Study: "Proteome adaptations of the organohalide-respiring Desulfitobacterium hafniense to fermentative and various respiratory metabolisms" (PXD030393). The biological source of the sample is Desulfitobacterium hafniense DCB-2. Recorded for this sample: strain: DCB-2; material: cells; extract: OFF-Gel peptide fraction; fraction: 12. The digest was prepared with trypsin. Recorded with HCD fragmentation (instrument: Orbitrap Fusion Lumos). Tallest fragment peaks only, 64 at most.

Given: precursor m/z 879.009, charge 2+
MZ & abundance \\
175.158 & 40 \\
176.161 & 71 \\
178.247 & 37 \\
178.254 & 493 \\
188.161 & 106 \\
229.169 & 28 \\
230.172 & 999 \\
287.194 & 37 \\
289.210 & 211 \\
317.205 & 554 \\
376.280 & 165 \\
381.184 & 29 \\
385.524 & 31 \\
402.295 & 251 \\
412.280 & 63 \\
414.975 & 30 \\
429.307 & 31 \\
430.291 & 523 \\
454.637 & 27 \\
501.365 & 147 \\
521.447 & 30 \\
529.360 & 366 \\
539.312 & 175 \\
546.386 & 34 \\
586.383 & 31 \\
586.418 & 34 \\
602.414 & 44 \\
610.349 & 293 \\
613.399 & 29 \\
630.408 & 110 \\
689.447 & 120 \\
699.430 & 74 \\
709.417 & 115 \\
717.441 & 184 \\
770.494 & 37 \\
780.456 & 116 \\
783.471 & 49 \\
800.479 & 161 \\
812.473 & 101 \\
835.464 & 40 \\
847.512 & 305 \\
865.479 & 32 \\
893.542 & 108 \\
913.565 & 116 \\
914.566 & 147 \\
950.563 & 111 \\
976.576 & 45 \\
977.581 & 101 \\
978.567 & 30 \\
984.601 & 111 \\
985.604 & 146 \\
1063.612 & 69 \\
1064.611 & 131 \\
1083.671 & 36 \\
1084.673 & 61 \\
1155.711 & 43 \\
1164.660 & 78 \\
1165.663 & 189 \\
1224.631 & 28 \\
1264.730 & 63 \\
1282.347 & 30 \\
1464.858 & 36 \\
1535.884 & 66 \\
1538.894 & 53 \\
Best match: [TMT6plex]-SLVTSM[Oxidation]LAVSM[Oxidation]K[TMT6plex] [99%]
PTMs: a TMT 6/10/11-plex tag on the N-terminus, oxidation on M6, oxidation on M11 and a TMT 6/10/11-plex tag on K12
Molecular formula: C70[13C]8H139N15[15N]2O23S2
Cleavages seen: 10 of 11
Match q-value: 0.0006
Protein match: Iron-sulfur cluster carrier protein (DSY3438, Q24RW5)
Peak identities: 376.280: y1 | 610.349: y3 | 709.417: y4 | 780.456: y5 | 893.542: y6 | 317.205: b1 | 430.291: b2 | 529.360: b3 | 630.408: b4 | 717.441: b5 | 976.576: y7-CH4SO | 1063.612: y8-CH4SO | 1164.660: y9-CH4SO | 412.280: b2-H2O | 699.430: b5-H2O | 800.479: b6-CH4SO | 913.565: b7-CH4SO | 984.601: b8-CH4SO | 1083.671: b9-CH4SO | 289.210: a1 | 402.295: a2 | 501.365: a3 | 602.414: a4 | 689.447: a5 | 230.172: whole tag